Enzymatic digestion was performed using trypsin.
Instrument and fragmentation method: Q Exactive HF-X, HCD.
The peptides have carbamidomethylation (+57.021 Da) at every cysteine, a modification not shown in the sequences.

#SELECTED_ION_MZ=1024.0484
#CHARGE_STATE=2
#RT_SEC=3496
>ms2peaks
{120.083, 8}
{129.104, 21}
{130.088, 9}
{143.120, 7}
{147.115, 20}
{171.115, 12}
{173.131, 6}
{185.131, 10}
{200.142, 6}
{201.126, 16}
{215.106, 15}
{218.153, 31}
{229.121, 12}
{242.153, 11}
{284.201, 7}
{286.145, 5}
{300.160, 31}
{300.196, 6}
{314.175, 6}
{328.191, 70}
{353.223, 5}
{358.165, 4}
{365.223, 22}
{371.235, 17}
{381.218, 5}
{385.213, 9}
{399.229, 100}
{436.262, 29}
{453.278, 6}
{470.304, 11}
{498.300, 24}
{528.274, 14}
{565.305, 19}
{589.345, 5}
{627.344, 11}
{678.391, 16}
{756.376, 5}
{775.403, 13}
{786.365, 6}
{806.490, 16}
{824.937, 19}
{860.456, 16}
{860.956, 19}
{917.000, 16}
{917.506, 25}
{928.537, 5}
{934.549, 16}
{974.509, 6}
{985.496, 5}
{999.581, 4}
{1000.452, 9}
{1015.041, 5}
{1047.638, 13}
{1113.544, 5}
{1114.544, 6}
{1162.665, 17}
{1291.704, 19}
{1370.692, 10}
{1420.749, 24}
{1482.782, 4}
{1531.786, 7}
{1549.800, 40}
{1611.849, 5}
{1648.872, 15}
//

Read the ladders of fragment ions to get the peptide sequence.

Given a precursor m/z of 1024.0484 and a charge of 2+, the neutral mass equals 2046.082 Da.

y series from the C-terminal end, starting value H2O + H+ (19.018):
y1 147.115: +128.097 = K
y2 218.153: +71.038 = A
y3 365.223: +147.070 = F
y4 436.262: +71.039 = A
y5 565.305: +129.043 = E
y6 678.391: +113.086 = L/I
y7 806.490: +128.099 = K
y8 934.549: +128.059 = Q
y9 1047.638: +113.089 = L/I
y10 1162.665: +115.027 = D
y11 1291.704: +129.039 = E
y12 1420.749: +129.045 = E
y13 1549.800: +129.051 = E
y14 1648.872: +99.072 = V
Difference between MH+ and the last y ion: 398.22 = an open gap

Starting from a proton (1.007), the b series reads from the N-terminus:
b2 215.106: +214.099 = a gap that may be D + V (this step gives no order)
b3 328.191: +113.085 = L/I
b4 399.229: +71.038 = A
b5 498.300: +99.071 = V
b6 627.344: +129.044 = E
b? 1113.544: +486.200 = an open gap
b? 1482.782: +369.238 = an open gap

Reading, N- to C-terminus: <214.099>LAVEEEDLQKLEAFAK (unresolved stretches are given as masses). Mass does not tell L from I, so L stands for either.

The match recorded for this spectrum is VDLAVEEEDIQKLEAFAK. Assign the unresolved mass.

VD accounts for the 214.099 gap (calc. 214.095).
The peptide's calculated mass is 2046.052 Da.

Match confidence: 99%
Labelled peaks: imm F (120.083), y1-H2O (129.104), y1-NH3 (130.088), AV-CO internal (143.120), y1 (147.115), AV internal (171.115), LA internal (185.131), y2-H2O (200.142), y2-NH3 (201.126), b2 (215.106), y2 (218.153), DL internal (229.121), IQ internal (242.153), LAV internal (284.201), DLA internal (300.160), a3 (300.196), LEA internal (314.175), b3 (328.191), VEE internal (358.165), y3 (365.223), a4 (371.235), b4-H2O (381.218), b4 (399.229), y4 (436.262), a5 (470.304), b5 (498.300), y5 (565.305), b6 (627.344), y6 (678.391), y13 2+ (775.403), y7 (806.490), y14 2+ (824.937), y15 2+ (860.456), y15 2+ isotope (860.956), y16 2+ (917.000), y16 2+ isotope (917.506), y8 (934.549), y17 2+ (974.509), precursor-H2O 2+ (1015.041), y9 (1047.638), b10 (1113.544), b10 isotope (1114.544), y10 (1162.665), y11 (1291.704), y12 (1420.749), b13 (1482.782), y13-H2O (1531.786), y13 (1549.800), b14 (1611.849), y14 (1648.872)